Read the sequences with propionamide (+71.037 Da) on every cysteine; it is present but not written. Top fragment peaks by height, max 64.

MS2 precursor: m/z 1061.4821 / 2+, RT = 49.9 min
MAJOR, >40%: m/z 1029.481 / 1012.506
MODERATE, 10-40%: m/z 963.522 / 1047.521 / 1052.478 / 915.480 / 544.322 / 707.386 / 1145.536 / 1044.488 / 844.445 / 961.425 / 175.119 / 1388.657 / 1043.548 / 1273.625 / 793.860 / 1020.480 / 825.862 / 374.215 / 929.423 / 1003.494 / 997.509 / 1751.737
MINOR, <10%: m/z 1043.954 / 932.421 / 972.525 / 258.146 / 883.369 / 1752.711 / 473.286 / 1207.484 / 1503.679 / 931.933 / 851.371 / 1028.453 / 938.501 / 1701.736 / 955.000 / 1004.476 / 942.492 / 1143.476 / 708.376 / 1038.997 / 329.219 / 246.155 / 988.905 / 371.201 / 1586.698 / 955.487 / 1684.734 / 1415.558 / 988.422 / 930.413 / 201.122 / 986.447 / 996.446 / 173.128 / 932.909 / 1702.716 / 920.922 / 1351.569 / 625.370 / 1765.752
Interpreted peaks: y1 (175.119), y2 (246.155), y3 (374.215), y4 (473.286), y5 (544.322), y6 (707.386), y7 (844.445), y8 (915.480), y10 (1145.536), y11 (1273.625), y12 (1388.657), y13 (1503.679), y14^2 (825.862), y15 (1765.752), y15^2 (883.369), y16^2 (932.909), y17^2 (961.425), b2 (201.122), b3 (258.146), b11 (1207.484), b13 (1415.558), y9-H2O (1012.506), y14-CH4SO^2 (793.860), y17-CH4SO^2 (929.423), b10-CH4SO (1028.453), b11-CH4SO (1143.476), b13-CH4SO (1351.569), a2 (173.128), p-CH4SO^2 (1029.481), p-H2O^2 (1052.478)
Candidate sequences:
* SLGVDM(ox)DDKDDAHYAVQAR (0.99)
Theoretical neutral mass: 2120.9433 Da | Precursor error: +3.0 ppm | Explained intensity: 62% | Bonds covered: 16 of 18 | Protein's organism: Homo sapiens | Observed mass: 2120.950 Da

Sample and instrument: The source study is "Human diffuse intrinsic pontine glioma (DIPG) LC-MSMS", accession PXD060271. The sample was prepared from Homo sapiens. Enzyme: trypsin. MS instrument: Q Exactive HF | fragmentation: HCD.